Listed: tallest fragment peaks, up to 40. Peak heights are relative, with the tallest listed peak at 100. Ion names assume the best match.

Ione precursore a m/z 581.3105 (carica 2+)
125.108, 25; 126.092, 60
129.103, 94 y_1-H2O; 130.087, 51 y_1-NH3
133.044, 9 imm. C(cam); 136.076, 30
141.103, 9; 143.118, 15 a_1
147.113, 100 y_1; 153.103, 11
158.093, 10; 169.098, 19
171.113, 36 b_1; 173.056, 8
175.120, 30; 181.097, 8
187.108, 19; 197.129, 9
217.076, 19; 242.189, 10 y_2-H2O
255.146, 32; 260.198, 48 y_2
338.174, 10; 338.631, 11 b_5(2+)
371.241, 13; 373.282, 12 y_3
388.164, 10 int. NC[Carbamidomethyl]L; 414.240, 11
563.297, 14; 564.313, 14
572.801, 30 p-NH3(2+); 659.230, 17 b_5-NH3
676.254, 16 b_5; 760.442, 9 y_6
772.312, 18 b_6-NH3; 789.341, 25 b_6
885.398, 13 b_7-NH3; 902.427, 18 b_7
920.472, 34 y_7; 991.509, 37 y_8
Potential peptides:
1. [Acetyl]-KAC[Carbamidomethyl]NC[Carbamidomethyl]LLLK 90%
Molecular formula: C49H88N14O14S2
Calculated mass: 1160.6046 Da
Error: +1.6 ppm
Share of listed intensity explained: 64%
Bond coverage: 7 of 8
Precursor neutral mass: 1160.606 Da

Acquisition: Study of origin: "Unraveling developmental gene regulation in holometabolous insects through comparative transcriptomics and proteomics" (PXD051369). The sample material stems from Bombyx mori. Sample details: material: whole animal; time: pupa, day 3 post-pupation; stage: pupa. The protein sample was treated with trypsin for digestion. Spectra were recorded on Orbitrap Exploris 480 using HCD fragmentation.